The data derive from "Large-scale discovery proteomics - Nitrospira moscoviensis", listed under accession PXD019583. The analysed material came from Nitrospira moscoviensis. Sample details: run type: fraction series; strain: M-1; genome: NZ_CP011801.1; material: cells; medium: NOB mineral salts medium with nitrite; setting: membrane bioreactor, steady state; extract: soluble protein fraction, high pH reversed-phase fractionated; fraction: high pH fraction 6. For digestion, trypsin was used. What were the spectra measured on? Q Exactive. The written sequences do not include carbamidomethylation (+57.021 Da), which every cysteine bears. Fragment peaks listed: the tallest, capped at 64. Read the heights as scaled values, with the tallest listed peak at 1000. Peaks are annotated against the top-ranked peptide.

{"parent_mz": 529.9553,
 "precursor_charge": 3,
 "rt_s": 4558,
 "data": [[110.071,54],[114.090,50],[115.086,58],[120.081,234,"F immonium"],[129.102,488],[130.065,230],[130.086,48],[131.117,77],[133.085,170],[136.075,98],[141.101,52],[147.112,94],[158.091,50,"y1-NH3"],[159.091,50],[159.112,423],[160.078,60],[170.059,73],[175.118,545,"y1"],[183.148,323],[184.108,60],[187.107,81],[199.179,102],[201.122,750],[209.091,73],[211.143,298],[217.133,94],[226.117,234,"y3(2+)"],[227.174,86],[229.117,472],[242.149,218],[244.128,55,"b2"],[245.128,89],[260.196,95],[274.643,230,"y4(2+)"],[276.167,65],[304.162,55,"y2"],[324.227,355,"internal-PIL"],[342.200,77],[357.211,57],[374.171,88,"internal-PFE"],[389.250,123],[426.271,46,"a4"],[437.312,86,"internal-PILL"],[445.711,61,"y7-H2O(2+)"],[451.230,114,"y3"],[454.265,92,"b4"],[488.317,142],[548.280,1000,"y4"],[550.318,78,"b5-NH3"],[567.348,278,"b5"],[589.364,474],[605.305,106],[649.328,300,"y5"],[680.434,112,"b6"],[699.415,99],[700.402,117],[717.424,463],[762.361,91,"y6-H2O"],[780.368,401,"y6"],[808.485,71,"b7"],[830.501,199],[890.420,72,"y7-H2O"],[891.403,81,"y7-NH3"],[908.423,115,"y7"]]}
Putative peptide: DKPILLQMTPFER - firm
Modifications: none
Chemical formula: C72H118N18O20S
Intensity explained: 42%
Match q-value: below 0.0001
Organism: Nitrospira moscoviensis